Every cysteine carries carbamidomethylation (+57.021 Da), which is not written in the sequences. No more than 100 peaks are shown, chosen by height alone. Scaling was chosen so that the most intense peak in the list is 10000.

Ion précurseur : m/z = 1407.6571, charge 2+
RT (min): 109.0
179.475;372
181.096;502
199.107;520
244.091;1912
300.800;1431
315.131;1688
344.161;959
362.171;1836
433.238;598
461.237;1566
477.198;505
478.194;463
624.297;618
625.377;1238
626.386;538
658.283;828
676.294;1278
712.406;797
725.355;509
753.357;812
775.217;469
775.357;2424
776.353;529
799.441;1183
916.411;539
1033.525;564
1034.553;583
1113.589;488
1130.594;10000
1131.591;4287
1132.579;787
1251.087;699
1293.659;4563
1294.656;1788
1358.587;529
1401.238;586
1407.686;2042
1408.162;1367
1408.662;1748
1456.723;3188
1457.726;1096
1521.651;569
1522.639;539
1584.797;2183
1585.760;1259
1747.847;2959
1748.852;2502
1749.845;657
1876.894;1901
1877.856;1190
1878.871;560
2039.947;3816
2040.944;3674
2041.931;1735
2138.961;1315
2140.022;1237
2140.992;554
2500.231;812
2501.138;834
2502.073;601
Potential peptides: {"DAGAPTYVYEYQYYPSFSSPQRPK": "secure"}
Elemental formula: C131H180N30O40
Monoisotopic mass: 2813.2973 Da
Mass error: +0.8 ppm
Intensity explained: 72%
Bond coverage: 13 of 23
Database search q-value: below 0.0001
Assigned peaks:
mz,ion
181.096,int(PT-H2O)
199.107,int(PT)
244.091,b(3)
315.131,b(4)
344.161,int(PTY-H2O)
362.171,int(PTY)
461.237,int(PTYV)
625.377,y(5)
626.386,y(5) isotope
658.283,b(7)-H2O
676.294,b(7)
712.406,y(6)
775.357,b(8)
776.353,b(8) isotope
799.441,y(7)
1130.594,y(10)
1131.591,y(10) isotope
1293.659,y(11)
1294.656,y(11) isotope
1358.587,b(12)
1456.723,y(12)
1457.726,y(12) isotope
1521.651,b(13)
1584.797,y(13)
1747.847,y(14)
1748.852,y(14) isotope
1749.845,y(14) 2nd isotope
1876.894,y(15)
2039.947,y(16)
2040.944,y(16) isotope
2041.931,y(16) 2nd isotope

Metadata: Organism: Rattus norvegicus. The digesting enzyme was trypsin. For these measurements the instrument was Q Exactive and fragmentation was done by HCD.